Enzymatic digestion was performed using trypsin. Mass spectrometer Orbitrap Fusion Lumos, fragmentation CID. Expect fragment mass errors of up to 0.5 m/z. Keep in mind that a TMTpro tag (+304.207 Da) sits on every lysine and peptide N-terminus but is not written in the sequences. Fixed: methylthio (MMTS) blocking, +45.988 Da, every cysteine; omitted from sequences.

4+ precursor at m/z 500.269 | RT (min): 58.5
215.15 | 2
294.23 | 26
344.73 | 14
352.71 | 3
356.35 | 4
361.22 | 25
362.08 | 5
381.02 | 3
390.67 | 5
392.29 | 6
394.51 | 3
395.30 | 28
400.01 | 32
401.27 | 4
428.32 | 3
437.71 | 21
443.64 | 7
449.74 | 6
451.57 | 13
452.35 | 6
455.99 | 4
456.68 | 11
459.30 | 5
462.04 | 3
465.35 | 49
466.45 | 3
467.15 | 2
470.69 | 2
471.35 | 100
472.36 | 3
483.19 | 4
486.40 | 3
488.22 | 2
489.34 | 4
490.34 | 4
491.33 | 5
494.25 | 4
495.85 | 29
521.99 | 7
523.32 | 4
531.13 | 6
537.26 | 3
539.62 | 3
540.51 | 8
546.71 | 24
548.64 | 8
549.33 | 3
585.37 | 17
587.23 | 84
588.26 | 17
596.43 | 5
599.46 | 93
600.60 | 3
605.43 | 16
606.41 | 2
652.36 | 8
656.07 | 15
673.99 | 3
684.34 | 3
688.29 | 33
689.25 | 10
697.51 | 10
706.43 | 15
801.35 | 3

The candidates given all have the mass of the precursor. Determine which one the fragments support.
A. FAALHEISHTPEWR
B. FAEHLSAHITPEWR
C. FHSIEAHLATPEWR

It is B, FAEHLSAHITPEWR. The b and y ions that match come to 14 for A, 25 for B and 17 for C.

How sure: secure, 99%
Fragment assignments:
361.22  y2
587.23  y4
294.23  y4 2+
688.29  y5
344.73  y5 2+
801.35  y6
605.43  y10 2+
673.99  y11 2+
523.32  b2
652.36  b3
395.30  b4 2+
599.46  b8 2+
400.01  b8 3+
656.07  b9 2+
437.71  b9 3+
706.43  b10 2+
471.35  b10 3+
546.71  b12 3+
697.51  b10-H2O 2+
362.08  y2 isotope
588.26  y4 isotope
689.25  y5 isotope